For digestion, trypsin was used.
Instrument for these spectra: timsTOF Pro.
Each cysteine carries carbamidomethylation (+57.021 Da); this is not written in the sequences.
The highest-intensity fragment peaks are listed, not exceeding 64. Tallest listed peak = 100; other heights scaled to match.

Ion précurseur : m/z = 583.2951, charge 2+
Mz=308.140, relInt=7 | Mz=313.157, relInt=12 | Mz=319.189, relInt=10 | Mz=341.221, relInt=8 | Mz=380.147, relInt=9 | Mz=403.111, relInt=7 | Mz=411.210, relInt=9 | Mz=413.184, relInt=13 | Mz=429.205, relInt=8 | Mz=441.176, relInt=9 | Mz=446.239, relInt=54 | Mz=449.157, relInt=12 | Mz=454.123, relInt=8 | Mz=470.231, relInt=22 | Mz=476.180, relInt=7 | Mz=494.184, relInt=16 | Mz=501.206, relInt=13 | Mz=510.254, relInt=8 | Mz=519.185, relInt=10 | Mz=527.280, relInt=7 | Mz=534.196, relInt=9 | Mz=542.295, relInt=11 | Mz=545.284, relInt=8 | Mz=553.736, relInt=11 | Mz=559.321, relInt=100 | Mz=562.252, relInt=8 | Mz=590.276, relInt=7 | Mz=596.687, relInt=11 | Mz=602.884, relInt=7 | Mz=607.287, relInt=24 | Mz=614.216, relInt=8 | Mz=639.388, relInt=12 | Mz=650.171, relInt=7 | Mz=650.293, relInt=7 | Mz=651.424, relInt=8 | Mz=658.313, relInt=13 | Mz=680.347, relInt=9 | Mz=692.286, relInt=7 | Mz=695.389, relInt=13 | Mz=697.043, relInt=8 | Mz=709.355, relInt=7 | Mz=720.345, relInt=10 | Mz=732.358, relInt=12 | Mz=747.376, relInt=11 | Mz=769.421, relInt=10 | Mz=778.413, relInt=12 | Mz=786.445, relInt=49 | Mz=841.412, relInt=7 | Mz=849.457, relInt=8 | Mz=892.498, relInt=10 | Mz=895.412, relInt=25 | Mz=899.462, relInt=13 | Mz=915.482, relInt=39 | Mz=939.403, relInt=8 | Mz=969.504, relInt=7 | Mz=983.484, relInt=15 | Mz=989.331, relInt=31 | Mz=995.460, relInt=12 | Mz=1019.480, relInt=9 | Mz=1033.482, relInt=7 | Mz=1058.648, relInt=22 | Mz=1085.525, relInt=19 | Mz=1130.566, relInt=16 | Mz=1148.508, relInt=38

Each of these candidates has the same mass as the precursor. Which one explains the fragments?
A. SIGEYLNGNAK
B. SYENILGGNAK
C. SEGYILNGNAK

Choose B, SYENILGGNAK. b and y ions matched in the spectrum: 1 for A, 8 for B and 2 for C.

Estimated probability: 99%
Ion assignments: [(559.321, "y6"), (446.239, "y5"), (786.445, "y8"), (915.482, "y9"), (494.184, "b4"), (542.295, "y6-17"), (720.345, "b6"), (769.421, "y8-17"), (380.147, "b3"), (1019.480, "b10"), (429.205, "y5-17"), (341.221, "int(NIL)"), (476.180, "b4-18")]